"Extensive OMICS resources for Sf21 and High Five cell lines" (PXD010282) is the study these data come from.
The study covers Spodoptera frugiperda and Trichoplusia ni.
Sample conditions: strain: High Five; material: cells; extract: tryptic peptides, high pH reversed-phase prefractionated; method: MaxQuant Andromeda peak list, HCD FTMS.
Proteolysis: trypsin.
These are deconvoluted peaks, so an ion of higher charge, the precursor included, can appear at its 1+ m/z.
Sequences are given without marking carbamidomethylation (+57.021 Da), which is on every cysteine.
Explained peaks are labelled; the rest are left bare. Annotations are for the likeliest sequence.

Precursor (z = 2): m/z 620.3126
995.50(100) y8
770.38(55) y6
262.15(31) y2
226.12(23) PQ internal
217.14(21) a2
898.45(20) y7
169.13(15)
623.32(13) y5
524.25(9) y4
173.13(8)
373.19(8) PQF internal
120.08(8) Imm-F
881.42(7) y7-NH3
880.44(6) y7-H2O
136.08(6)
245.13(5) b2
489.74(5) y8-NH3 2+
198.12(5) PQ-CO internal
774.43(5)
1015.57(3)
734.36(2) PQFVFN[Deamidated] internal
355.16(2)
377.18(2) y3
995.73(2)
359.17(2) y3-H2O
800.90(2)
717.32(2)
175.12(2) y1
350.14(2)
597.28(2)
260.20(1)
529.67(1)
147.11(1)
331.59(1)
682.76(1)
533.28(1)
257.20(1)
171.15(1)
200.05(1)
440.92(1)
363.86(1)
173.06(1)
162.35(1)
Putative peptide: IMPQFVFN[Deamidated]SR, 0.99
Calculated monoisotopic mass: 1238.6118 Da; Precursor error: -0.9 ppm; Explained intensity: 83%; Bond coverage: 8 of 9; From protein: Eukaryotic translation initiation factor 5B (LOC113507680, A0A7E5X1N7); Location: 1063-1072; Taxon: Trichoplusia ni; Measured neutral mass: 1238.611 Da; Stretches of unproven order: I1-M2